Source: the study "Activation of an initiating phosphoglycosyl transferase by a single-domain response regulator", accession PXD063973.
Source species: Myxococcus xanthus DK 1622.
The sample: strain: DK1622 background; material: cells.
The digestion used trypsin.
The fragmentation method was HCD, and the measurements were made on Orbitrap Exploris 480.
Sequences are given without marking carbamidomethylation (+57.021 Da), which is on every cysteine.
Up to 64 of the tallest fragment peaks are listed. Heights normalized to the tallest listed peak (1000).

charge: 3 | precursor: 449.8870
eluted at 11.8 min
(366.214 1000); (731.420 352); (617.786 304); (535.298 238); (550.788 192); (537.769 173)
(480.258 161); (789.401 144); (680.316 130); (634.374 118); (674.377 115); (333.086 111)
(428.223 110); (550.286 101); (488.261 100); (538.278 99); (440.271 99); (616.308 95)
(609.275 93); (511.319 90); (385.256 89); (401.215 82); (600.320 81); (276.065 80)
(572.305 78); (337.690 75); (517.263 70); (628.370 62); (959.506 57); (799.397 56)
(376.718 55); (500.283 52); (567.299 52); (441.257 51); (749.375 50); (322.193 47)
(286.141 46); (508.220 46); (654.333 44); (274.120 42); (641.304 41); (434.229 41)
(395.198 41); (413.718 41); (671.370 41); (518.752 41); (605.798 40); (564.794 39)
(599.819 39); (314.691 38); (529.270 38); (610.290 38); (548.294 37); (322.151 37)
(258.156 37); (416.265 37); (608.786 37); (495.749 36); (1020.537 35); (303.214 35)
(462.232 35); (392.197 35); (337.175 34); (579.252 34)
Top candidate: ICDGLDYAHRK
Certainty: 99%
Close rivals: -
Modified residues: only the fixed ones | Calculated mass: 1346.6401 Da | Explained intensity: 27% | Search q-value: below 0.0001 | Source protein: Serine/threonine protein kinase (MXAN_4700, Q1D3A7) | Protein's organism: Myxococcus xanthus | Precursor neutral mass: 1346.639 Da | Stretches of unproven order: G4-L5, R10-K11
Peak annotations: {"274.12": "b2", "286.14": "DGL internal", "303.21": "y2", "333.09": "CDG internal", "337.69": "y5++", "395.20": "y6++", "440.27": "y3", "480.26": "y8++", "511.32": "y4", "537.77": "y9++", "608.79": "y10-H2O++", "609.28": "y10-NH3++", "617.79": "y10++", "674.38": "y5", "789.40": "y6", "959.51": "y8"}